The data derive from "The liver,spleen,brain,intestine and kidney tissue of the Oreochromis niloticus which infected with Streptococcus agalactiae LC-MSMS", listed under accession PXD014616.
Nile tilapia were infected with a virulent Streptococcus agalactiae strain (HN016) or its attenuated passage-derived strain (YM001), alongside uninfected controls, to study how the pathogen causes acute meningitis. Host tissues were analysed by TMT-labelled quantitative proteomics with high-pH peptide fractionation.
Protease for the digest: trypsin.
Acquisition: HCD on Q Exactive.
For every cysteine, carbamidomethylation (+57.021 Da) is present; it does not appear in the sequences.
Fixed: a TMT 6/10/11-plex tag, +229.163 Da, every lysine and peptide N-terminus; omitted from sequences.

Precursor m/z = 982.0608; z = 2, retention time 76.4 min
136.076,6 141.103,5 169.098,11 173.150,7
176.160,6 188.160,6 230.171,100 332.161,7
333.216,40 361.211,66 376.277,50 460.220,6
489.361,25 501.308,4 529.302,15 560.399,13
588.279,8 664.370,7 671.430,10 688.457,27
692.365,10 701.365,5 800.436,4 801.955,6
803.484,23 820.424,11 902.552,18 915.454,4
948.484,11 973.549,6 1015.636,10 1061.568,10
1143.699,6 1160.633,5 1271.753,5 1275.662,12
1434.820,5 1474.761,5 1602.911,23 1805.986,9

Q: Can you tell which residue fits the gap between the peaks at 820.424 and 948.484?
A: Gap: 128.060 | Match: glutamine (Q) | Residue mass: 128.059

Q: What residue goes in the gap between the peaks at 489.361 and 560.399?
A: The gap comes to 71.038. The residue that fits is alanine (A), residue mass 71.037.

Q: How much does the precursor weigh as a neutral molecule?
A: 1962.107 Da = 2 × (m/z − 1.00728).

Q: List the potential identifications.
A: MPAYQQLVDQAIK [high]

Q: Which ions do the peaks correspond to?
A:
230.171  intact tag
361.211  b1
376.277  y1
333.216  a1
688.457  y4
489.361  y2
1602.911  y12
803.484  y5
902.552  y6
529.302  b3
560.399  y3
1275.662  b9
820.424  b5
948.484  b6
169.098  internal-PA
1061.568  b7
692.365  b4
1015.636  y7
671.430  y4-NH3
588.279  internal-PAYQQ
332.161  internal-PAY
664.370  a4
801.955  y12^2
1143.699  y8
460.220  internal-PAYQ
136.076  imm Y
973.549  parent-NH3^2
1271.753  y9
701.365  internal-PAYQQL
1160.633  b8
1474.761  b11
1434.820  y10
141.103  internal-PA-CO
501.308  a3

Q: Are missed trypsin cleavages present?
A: It has none.